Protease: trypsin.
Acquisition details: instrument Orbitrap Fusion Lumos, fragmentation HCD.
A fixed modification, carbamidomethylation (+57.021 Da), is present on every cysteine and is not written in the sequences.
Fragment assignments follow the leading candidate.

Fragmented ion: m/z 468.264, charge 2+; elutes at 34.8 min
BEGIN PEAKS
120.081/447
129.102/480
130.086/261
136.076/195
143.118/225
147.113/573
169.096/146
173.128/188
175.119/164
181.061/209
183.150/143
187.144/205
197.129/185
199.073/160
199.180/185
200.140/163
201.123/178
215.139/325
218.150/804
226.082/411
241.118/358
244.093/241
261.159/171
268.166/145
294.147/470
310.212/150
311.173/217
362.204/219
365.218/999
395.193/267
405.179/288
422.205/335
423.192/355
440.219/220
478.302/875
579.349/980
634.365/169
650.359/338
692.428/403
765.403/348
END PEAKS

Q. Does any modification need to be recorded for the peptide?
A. No.

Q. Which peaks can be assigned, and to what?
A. imm F 120.081; y1-H2O 129.102; y1-NH3 130.086; y1 147.113; int. LT-CO 187.144; int. LT-H2O 197.129; y2-H2O 200.140; y2-NH3 201.123; int. LT 215.139; y2 218.150; b2-H2O 226.082; b2 244.093; int. LF 261.159; int. TLF 362.204; y3 365.218; b4-H2O 440.219; y4 478.302; y5 579.349; y6 692.428

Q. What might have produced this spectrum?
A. ENLTLFAK, almost certain, 99%

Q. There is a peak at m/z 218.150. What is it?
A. m/z 218.150 is y2: the last 2 residues (AK), charge 1+.